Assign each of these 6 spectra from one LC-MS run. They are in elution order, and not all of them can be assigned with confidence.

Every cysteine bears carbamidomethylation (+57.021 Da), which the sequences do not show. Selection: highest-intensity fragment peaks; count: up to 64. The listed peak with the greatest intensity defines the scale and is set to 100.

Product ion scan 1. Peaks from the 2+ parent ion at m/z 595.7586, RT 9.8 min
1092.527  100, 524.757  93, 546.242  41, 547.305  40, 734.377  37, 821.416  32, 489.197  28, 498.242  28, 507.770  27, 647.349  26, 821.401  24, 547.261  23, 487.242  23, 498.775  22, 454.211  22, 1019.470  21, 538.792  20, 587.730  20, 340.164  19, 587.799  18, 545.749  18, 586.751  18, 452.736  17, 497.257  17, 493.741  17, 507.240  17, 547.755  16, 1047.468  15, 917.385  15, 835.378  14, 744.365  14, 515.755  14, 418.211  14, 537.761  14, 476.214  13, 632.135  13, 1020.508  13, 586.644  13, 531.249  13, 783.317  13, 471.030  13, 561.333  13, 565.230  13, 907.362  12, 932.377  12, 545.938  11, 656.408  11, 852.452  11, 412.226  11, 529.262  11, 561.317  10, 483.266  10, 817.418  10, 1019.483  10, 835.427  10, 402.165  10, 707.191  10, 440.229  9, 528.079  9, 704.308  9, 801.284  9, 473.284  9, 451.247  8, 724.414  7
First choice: TS(ph)TSSSSVQAR (55%) or T(ph)STSSSSVQAR (25%) or TST(ph)SSSSVQAR (10%)
Positional isomers that this scan does not fully resolve.
Interpreted peaks (top candidate): 452.736 y9-H2O++, 473.284 y4, 586.751 p-H2O++, 647.349 y6, 734.377 y7, 821.416 y8

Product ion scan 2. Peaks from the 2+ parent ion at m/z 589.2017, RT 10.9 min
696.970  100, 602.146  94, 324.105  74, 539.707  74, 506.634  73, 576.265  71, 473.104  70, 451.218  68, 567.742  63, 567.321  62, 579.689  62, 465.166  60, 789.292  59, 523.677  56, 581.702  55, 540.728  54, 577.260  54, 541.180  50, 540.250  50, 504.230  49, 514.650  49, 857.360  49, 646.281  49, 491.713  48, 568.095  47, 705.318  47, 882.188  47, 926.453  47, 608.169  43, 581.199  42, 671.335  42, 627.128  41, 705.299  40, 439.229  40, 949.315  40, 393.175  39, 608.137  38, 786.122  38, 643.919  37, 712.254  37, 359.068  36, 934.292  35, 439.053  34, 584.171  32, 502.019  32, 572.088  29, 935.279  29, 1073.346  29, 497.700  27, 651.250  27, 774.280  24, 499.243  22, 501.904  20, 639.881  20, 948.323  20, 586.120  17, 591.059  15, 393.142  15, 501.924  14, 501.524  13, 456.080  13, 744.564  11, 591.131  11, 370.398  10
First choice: NDY(ph)EPSCGR (90%)
Interpreted peaks: 456.080 b3-NH3, 473.104 b3, 602.146 b4, 705.299 y6, 948.323 y7

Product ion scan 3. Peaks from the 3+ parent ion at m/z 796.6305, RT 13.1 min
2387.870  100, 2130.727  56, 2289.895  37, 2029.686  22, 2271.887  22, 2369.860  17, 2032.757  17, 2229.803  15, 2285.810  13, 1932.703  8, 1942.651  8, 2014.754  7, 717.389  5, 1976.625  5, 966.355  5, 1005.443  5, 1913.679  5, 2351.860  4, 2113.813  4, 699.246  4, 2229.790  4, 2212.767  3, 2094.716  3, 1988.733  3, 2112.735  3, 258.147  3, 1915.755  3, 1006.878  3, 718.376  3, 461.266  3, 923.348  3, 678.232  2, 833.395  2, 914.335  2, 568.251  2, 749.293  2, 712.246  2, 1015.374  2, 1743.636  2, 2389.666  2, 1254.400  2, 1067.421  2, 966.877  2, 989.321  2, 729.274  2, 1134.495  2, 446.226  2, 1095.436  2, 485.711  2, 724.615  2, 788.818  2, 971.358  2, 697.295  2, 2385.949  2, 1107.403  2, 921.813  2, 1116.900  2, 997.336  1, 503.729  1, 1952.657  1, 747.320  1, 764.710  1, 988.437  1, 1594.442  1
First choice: TGVTSTS(ph)DS(ph)EEEGDDQEGEKK (70%) or TGVTST(ph)SDS(ph)EEEGDDQEGEKK (25%)
Positional isomers that this scan does not fully resolve.
Interpreted peaks (top candidate): 258.147 b3, 446.226 b5, 461.266 y4, 718.376 y6, 788.818 y14-H3PO4++, 833.395 y7, 966.355 y17-H3PO4++, 988.437 y9-NH3, 1005.443 y9, 1134.495 y10, 1254.400 b11, 1743.636 y15-H3PO4, 1942.651 y16, 2029.686 y17, 2032.757 y18-H3PO4, 2112.735 y18-H2O, 2130.727 y18, 2212.767 y19-NH3, 2229.790 y19, 2387.870 p

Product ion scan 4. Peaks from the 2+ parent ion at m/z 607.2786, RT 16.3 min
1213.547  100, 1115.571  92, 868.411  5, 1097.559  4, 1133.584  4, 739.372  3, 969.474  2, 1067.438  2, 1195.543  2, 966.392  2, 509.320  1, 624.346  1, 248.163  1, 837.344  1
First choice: RVALS(ph)DDETK (90%)
Interpreted peaks: 248.163 y2, 509.320 b5-H3PO4, 624.346 b6-H3PO4, 739.372 b7-H3PO4, 837.344 b7, 868.411 b8-H3PO4, 966.392 b8, 969.474 b9-H3PO4, 1067.438 b9, 1213.547 p

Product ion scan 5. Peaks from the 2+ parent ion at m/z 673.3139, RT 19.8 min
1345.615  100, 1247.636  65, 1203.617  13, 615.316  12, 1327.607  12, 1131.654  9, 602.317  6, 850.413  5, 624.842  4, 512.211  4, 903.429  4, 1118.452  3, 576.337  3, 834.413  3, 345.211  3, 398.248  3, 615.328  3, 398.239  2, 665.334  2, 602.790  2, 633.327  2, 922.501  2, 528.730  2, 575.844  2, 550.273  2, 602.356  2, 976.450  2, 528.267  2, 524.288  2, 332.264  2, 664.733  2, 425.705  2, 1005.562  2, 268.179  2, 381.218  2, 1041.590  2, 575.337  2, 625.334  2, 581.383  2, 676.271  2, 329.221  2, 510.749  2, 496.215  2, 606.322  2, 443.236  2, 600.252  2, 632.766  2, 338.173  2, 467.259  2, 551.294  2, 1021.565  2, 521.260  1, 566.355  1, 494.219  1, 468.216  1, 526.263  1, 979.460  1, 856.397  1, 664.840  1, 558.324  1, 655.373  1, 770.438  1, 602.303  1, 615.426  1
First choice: KVTS(ph)PLQS(ph)PTK (85%) or something unlisted (15%)
Interpreted peaks: 329.221 b3, 345.211 y3, 398.239 b4-H3PO4, 425.705 y7++, 496.215 b4, 510.749 y9-H3PO4++, 512.211 y4, 600.252 b10++, 655.373 y6-H3PO4, 834.413 b7, 850.413 y7, 903.429 b8-H3PO4, 1118.452 y9, 1345.615 p

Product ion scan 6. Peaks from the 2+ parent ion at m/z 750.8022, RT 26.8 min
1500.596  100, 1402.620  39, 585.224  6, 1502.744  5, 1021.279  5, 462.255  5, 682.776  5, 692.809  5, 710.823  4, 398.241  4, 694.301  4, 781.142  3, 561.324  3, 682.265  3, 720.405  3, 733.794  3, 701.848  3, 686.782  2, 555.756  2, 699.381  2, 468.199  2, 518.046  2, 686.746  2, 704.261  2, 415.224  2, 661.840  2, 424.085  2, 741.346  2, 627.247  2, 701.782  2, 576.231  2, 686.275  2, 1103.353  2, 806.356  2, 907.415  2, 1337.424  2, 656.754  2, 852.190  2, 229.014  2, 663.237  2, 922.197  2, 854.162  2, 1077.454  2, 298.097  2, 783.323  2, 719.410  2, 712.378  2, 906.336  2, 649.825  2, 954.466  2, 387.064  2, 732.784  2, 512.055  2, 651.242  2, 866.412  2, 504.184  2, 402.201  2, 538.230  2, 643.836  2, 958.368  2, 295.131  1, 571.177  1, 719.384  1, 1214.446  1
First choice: HCGLS(ph)LSST(ph)PPGK (35%) or HCGLS(ph)LSS(ph)TPPGK (25%) or HCGLS(ph)LS(ph)STPPGK (20%) or HCGLSLS(ph)ST(ph)PPGK (5%) or something unlisted (15%)
Positional isomers that this scan does not fully resolve.
Interpreted peaks (top candidate): 298.097 b2, 398.241 y4, 468.199 b4, 682.265 y12++, 866.412 y8, 1103.353 b9, 1500.596 p

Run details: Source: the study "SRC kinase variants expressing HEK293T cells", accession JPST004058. Sample source (organism): Homo sapiens. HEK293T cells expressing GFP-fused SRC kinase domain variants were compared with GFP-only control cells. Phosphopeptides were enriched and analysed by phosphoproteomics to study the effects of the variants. The proteins underwent trypsin digestion.